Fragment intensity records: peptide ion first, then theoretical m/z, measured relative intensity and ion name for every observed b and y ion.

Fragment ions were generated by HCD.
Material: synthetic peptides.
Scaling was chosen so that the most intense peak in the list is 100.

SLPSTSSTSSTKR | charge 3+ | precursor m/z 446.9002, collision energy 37
175.119 83 y1
201.123 29 b2
246.150 16 y4(2+)
289.666 10 y5(2+)
303.214 19 y2
340.190 14 y6(2+)
383.706 21 y7(2+)
404.262 24 y3
427.222 27 y8(2+)
477.746 24 y9(2+)
491.294 68 y4
521.262 37 y10(2+)
569.789 15 y11(2+)
578.326 85 y5
679.373 66 y6
766.405 81 y7
853.437 100 y8
954.485 61 y9
1041.517 72 y10

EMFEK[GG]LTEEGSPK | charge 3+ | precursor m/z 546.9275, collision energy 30
147.113 13 y1
244.166 53 y2
261.090 11 b2
331.198 7 y3
374.180 10 y7(2+)
388.219 24 y4
408.159 2 b3
517.262 51 y5
551.791 22 y9(2+)
616.312 4 y10(2+)
646.304 73 y6
689.846 22 y11(2+)
747.352 100 y7
860.436 31 y8
1102.574 4 y9

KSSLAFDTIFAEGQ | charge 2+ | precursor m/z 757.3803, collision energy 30
147.076 100 y1
204.098 83 y2
333.140 16 y3
404.178 13 y4
416.250 6 b4
425.719 4 b8(2+)
487.287 12 b5
551.246 13 y5
634.356 9 b6
749.383 14 b7
850.430 22 b8
963.515 54 b9
1110.583 24 b10
1181.620 21 b11
1310.663 20 b12
1367.684 9 b13

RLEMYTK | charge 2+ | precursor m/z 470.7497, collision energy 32
147.113 70 y1
248.160 49 y2
270.192 3 b2
397.697 9 b6(2+)
399.235 34 b3
411.224 7 y3
530.276 79 b4
542.264 5 y4
671.307 2 y5
693.339 100 b5
784.391 2 y6
794.387 46 b6

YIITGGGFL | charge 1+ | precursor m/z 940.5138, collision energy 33
277.155 100 b2
279.170 18 y2
390.239 15 b3
450.235 12 y5
491.286 11 b4
551.282 32 y6
605.329 7 b6
662.351 8 b7
664.366 17 y7

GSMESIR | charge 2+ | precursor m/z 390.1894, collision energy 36
145.061 16 b2
175.119 61 y1
288.203 13 y2
375.235 73 y3
504.278 100 y4
635.318 41 y5

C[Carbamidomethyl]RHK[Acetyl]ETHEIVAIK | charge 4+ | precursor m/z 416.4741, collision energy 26
147.113 40 y1
215.655 2 y4(2+)
227.603 8 b3(2+)
260.197 21 y2
312.655 2 b4(2+)
317.139 5 b2
331.156 12 b7(3+)
331.234 26 y3
374.170 39 b8(3+)
377.177 2 b5(2+)
403.899 2 y10(3+)
411.865 15 b9(3+)
427.701 6 b6(2+)
430.302 44 y4
444.887 8 b10(3+)
449.586 4 y11(3+)
454.198 5 b3
455.771 2 y8(2+)
468.566 4 b11(3+)
496.230 49 b7(2+)
543.386 17 y5
560.751 100 b8(2+)
605.346 5 y10(2+)
617.293 52 b9(2+)
666.828 33 b10(2+)
672.429 8 y6
702.346 28 b11(2+)
753.346 5 b5
854.394 6 b6

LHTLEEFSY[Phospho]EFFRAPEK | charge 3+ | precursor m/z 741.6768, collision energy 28
147.113 12 y1
251.150 63 b2
352.198 13 b3
373.208 10 y3
374.211 2 y6(2+)
444.245 8 y4
594.325 2 b5
600.346 6 y5
677.297 7 y10(2+)
723.367 3 b6
747.415 7 y6
750.832 7 y11(2+)
815.353 8 y12(2+)
879.874 14 y13(2+)
894.483 6 y7
925.911 2 b14(2+)
936.416 22 y14(2+)
986.940 100 y15(2+)
1038.959 3 b16(2+)
1353.588 3 y10
1500.656 3 y11

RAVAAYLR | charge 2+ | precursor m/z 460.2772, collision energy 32
175.119 100 y1
228.146 3 b2
288.203 4 y2
398.251 6 b4
451.266 16 y3
469.288 39 b5
522.303 8 y4
593.341 23 y5
632.352 75 b6
692.409 34 y6
745.436 27 b7
763.446 52 y7